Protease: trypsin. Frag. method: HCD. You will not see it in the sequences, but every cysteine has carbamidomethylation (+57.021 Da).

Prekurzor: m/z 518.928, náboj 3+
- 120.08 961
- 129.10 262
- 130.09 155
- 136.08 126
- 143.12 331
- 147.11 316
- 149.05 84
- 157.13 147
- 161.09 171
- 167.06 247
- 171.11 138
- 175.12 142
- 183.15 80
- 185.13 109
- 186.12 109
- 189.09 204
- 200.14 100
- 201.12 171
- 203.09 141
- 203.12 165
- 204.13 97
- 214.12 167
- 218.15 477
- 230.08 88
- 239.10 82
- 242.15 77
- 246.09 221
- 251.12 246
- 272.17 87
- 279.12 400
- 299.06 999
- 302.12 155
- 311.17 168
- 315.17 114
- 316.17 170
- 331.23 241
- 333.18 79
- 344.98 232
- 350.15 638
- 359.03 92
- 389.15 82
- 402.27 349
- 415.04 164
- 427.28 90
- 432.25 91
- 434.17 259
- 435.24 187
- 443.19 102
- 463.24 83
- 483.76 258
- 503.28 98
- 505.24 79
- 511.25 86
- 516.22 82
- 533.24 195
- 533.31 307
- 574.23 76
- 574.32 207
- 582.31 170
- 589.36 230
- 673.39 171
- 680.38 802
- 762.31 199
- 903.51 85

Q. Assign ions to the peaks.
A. y1 +K 147.11, y2 +A 218.15, y3 +I 331.23, y4 +A 402.27, y5 +M 533.31, y6 +F 680.38, b2 +TS 189.09, b4 +MN 434.17, b5 +V 533.24, b7 +ND 762.31, y1-H2O 129.10, y1-NH3 130.09, y2-H2O 200.14, y2-NH3 201.12, b3-H2O 302.12, b5-NH3 516.22, a2 161.09, a5 505.24, int MAI 316.17, int FMA 350.15, int NVND 443.19, int IFMA 463.24, F immonium 120.08

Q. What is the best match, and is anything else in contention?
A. TSMNVNDIFMAIAK (confidence 0.99)

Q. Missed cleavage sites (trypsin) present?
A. No.